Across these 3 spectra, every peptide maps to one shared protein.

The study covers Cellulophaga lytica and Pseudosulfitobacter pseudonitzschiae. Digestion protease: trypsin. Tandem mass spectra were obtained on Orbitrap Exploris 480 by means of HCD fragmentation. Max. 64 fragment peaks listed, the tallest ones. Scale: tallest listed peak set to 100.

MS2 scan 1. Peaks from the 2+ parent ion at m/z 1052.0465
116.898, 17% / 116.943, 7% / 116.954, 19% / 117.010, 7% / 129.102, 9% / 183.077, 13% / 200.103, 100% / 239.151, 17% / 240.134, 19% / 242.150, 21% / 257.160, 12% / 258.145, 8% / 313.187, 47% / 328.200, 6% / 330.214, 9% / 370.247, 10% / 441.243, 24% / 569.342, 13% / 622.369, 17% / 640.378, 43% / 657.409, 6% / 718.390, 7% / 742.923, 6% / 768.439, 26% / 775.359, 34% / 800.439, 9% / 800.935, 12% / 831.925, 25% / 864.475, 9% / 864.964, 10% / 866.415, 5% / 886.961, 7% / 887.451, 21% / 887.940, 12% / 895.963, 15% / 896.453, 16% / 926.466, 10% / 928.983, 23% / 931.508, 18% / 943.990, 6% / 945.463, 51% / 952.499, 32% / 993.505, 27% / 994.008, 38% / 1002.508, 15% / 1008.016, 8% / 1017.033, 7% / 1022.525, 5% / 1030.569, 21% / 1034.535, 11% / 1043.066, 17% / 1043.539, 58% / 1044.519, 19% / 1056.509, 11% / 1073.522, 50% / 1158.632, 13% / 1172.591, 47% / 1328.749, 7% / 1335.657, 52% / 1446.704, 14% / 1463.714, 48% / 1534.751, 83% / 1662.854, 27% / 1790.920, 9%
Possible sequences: {"AQIQKAQYVQGLRDQEEV": "almost certain, 99%"}
Assigned peaks: 775.359 [y6+], 945.463 [y8+], 1073.522 [y9+], 1172.591 [y10+], 1335.657 [y11+], 1463.714 [y12+], 1534.751 [y13+], 1662.854 [y14+], 831.925 [y14++], 1790.920 [y15+], 895.963 [y15++], 952.499 [y16++], 200.103 [b2+], 313.187 [b3+], 441.243 [b4+], 569.342 [b5+], 640.378 [b6+], 768.439 [b7+], 931.508 [b8+], 1030.569 [b9+], 1158.632 [b10+], 1328.749 [b12+], 742.923 [b13++], 800.439 [b14++], 864.475 [b15++], 928.983 [b16++], 993.505 [b17++], 1056.509 [y9-NH3+], 1446.704 [y12-NH3+], 886.961 [y15-H2O++], 887.451 [y15-NH3++], 943.990 [y16-NH3++], 1008.016 [y17-NH3++], 183.077 [b2-NH3+], 622.369 [b6-H2O+], 1043.539 [parent-NH3++], 242.150 [internal QI], 257.160 [internal QK], 328.200 [internal QKA], 370.247 [internal IQK], 800.935 [b14++ isotope], 994.008 [b17++ isotope]

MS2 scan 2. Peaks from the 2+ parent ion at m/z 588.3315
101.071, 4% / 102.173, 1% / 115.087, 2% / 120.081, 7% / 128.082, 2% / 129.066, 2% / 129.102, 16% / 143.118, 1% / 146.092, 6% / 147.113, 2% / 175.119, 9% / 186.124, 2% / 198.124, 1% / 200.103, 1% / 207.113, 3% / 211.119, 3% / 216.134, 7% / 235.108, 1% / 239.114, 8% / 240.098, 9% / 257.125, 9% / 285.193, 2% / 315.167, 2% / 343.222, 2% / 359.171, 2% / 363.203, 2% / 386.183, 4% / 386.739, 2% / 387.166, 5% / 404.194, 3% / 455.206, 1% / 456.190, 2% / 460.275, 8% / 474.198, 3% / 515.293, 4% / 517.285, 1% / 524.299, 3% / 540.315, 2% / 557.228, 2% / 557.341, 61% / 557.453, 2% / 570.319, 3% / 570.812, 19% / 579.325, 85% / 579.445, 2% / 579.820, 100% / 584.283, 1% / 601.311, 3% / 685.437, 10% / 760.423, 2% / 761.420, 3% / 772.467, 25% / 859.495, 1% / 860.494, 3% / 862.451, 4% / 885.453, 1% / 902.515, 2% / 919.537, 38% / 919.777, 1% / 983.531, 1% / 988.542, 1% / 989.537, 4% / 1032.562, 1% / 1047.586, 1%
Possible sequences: {"QQFSKPSVVR": "almost certain, 99%"}
Assigned peaks: 175.119 [y1+], 557.341 [y5+], 685.437 [y6+], 343.222 [y6++], 772.467 [y7+], 386.739 [y7++], 919.537 [y8+], 460.275 [y8++], 524.299 [y9++], 257.125 [b2+], 404.194 [b3+], 540.315 [y5-NH3+], 902.515 [y8-NH3+], 515.293 [y9-H2O++], 239.114 [b2-H2O+], 240.098 [b2-NH3+], 386.183 [b3-H2O+], 387.166 [b3-NH3+], 474.198 [b4-NH3+], 601.311 [b5-H2O+], 885.453 [b8-NH3+], 983.531 [b9-H2O+], 101.071 [a1+], 579.325 [parent-H2O++], 579.820 [parent-NH3++], 198.124 [internal SK-H2O], 207.113 [internal FS-CO], 216.134 [internal SK], 235.108 [internal FS], 363.203 [internal FSK], 120.081 [F immonium]

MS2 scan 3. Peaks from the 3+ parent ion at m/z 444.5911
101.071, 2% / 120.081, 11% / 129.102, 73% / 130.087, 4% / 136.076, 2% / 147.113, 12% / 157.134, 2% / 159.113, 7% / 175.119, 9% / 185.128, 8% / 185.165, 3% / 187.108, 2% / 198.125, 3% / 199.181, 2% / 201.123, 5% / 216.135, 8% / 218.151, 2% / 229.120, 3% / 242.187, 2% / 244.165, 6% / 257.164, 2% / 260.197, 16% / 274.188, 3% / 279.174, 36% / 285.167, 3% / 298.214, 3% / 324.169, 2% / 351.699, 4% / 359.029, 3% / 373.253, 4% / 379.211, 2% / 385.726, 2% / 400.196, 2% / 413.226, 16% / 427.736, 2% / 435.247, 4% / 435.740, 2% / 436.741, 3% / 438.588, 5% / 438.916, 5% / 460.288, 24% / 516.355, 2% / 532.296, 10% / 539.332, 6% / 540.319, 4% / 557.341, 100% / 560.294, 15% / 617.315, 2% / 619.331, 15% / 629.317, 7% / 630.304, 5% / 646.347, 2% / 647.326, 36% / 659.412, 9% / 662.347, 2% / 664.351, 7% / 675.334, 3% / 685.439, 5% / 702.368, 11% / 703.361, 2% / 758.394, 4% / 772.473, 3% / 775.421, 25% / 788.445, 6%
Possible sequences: {"RQQFSKPSVVR": "almost certain, 99%"}
Assigned peaks: 175.119 [y1+], 274.188 [y2+], 373.253 [y3+], 460.288 [y4+], 557.341 [y5+], 279.174 [y5++], 685.439 [y6+], 772.473 [y7+], 285.167 [b2+], 413.226 [b3+], 560.294 [b4+], 647.326 [b5+], 324.169 [b5++], 775.421 [b6+], 436.741 [b7++], 257.164 [y2-NH3+], 539.332 [y5-H2O+], 540.319 [y5-NH3+], 629.317 [b5-H2O+], 630.304 [b5-NH3+], 758.394 [b6-NH3+], 379.211 [b6-H2O++], 427.736 [b7-H2O++], 532.296 [a4+], 619.331 [a5+], 438.588 [parent-H2O+++], 438.916 [parent-NH3+++], 159.113 [internal SV-CO], 187.108 [internal SV], 198.125 [internal SK-H2O], 216.135 [internal SK], 101.071 [Q immonium], 120.081 [F immonium]

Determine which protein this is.
Small ribosomal subunit protein bS21 (rpsU, F0RA40, Cellulophaga lytica).

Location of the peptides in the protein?
RQQFSKPSVVR (35-45), QQFSKPSVVR (36-45), AQIQKAQYVQGLRDQEEV (47-64).

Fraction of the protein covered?
45% (29 of 64 residues).